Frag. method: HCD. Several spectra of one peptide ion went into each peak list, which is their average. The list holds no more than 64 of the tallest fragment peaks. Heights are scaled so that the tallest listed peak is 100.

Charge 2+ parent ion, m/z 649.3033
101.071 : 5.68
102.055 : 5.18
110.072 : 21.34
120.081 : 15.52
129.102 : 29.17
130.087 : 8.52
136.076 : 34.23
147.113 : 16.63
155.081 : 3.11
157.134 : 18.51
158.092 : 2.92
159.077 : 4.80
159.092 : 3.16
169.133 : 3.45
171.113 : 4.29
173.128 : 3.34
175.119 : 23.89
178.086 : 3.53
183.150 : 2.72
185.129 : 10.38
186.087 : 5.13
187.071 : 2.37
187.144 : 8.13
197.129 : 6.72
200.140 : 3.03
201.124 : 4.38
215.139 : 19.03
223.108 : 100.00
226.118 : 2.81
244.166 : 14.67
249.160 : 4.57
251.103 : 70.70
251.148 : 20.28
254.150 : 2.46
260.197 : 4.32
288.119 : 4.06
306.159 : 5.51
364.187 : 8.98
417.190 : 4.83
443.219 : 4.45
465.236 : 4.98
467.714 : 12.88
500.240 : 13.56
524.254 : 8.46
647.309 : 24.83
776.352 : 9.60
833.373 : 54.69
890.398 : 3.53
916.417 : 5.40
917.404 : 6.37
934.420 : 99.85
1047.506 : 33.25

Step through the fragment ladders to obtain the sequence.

For precursor m/z 649.3033 and charge 2+: neutral mass 1296.592 Da.

y ladder as read from the C-terminus, with water plus a proton (19.018) as the base:
y1 175.119: +156.101 = R
y2 306.159: +131.040 = M
y3 443.219: +137.060 = H
y4 500.240: +57.021 = G
y5 647.309: +147.069 = F
y6 776.352: +129.043 = E
y7 833.373: +57.021 = G
y8 934.420: +101.047 = T
y9 1047.506: +113.086 = L/I
Intact peptide (MH+) less the final y ion: 250.09 = perhaps C + F, or S + Y (order unknown)

b fragments, read from the N-terminus, starting with one proton (1.007):
b2 251.103: +250.096 = perhaps C + F, or S + Y (order unknown)
b3 364.187: +113.084 = L/I
b4 465.236: +101.049 = T

The steps fix (250.096 Da)LTGEFGHMR, where a mass stands for residues that they leave open. L stands for leucine or isoleucine, which have the same mass.

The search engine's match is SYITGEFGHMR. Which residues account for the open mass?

- SY: calculated 250.095, observed 250.096
The whole peptide comes to 1296.592 Da, against 1296.592 measured.

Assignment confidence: secure
Interpreted peaks:
m/z 102.055: immonium E
m/z 110.072: immonium H
m/z 120.081: immonium F
m/z 136.076: immonium Y
m/z 158.092: y1-NH3
m/z 159.077: internal TG
m/z 175.119: y1
m/z 187.071: internal GE
m/z 187.144: internal IT-CO
m/z 197.129: internal IT-H2O
m/z 215.139: internal IT
m/z 223.108: a2
m/z 251.103: b2
m/z 288.119: internal TGE
m/z 306.159: y2
m/z 364.187: b3
m/z 417.190: y7²⁺
m/z 443.219: y3
m/z 465.236: b4
m/z 467.714: y8²⁺
m/z 500.240: y4
m/z 524.254: y9²⁺
m/z 647.309: y5
m/z 776.352: y6
m/z 833.373: y7
m/z 916.417: y8-H2O
m/z 934.420: y8
m/z 1047.506: y9